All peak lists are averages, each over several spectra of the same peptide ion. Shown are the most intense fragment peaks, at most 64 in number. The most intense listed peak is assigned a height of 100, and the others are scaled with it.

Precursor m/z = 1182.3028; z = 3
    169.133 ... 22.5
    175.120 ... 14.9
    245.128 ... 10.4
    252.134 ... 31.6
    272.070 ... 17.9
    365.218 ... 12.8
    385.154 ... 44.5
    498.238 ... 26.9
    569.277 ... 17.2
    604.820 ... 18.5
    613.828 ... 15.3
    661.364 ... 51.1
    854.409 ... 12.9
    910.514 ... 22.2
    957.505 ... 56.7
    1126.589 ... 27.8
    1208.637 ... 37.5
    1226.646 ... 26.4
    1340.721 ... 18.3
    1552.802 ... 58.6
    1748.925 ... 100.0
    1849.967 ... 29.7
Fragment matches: 175.120: y1, 245.128: b2, 910.514: y8, 957.505: b10, 1126.589: y10, 1340.721: y12, 1552.802: y14, 1748.925: y16, 1849.967: y17
Call: FPVSVALGADPSTILGAVTPVPDTLSEYAFAGLLR, 90%
Formula: C164H258N38O49
Matched intensity: 50%
Residues the ladder does not order: F1-P2, V3-D10, P11-V18, P20-V21, P22-D23, T24-L25, S26-E27, Y28-L34

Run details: The specimen is from Escherichia coli. Peptides were fragmented with HCD.